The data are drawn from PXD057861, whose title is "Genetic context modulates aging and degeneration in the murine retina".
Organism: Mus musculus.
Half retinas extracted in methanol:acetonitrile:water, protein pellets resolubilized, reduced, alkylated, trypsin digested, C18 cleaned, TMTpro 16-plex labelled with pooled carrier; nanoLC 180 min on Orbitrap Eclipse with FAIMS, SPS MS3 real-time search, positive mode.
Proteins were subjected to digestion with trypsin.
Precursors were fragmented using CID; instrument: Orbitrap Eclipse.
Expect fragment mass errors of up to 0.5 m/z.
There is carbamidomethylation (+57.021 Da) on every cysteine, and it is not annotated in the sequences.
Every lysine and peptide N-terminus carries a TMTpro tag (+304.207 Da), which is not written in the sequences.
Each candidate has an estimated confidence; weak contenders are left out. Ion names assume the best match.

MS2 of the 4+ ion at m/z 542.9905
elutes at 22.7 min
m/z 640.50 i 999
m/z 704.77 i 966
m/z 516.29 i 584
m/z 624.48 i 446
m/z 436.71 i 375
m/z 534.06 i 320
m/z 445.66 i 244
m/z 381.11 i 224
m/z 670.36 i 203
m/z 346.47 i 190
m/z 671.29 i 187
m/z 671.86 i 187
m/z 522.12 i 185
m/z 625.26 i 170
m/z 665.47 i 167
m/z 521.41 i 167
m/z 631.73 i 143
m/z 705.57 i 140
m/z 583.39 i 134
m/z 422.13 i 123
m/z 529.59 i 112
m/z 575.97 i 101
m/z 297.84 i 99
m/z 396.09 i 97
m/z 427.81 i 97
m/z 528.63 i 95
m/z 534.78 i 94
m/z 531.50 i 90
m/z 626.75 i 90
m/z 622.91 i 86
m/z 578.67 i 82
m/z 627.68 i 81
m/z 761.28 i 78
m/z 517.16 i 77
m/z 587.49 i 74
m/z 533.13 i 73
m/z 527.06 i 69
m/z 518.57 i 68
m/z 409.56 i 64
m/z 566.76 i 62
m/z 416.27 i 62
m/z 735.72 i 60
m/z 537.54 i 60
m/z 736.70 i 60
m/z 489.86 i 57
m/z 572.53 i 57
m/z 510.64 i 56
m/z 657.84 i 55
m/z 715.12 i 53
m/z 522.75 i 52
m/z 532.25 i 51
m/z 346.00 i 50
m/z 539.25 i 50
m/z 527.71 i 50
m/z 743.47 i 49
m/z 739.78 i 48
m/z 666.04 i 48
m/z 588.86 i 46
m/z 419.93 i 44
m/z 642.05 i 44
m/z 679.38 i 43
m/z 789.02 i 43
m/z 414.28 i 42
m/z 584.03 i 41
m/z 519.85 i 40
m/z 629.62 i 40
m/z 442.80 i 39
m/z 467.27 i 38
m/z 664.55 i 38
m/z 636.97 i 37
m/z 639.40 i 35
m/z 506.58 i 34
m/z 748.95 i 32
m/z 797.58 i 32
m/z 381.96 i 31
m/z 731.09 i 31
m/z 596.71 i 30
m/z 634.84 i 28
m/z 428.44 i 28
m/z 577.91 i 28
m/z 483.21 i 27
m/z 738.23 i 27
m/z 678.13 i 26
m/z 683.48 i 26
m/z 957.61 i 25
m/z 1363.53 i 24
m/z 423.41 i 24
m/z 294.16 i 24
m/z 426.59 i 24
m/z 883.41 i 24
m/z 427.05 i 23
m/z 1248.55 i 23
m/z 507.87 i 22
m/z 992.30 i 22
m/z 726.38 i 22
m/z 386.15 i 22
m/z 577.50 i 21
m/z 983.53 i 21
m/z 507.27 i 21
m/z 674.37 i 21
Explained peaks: [(346.47, "b3^2+"), (422.13, "y3"), (445.66, "y7^2+"), (516.29, "b11^3+"), (575.97, "b8^2+"), (583.39, "b13^3+"), (622.91, "y11-18^2+"), (624.48, "y5"), (640.50, "b9^2+"), (704.77, "b10^2+"), (739.78, "y13^2+")]
Candidate peptides: {"DRDSEATAEEHSDCSR": "99%"}
Precursor error: -1.5 ppm; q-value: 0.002; Measured neutral mass: 2167.933 Da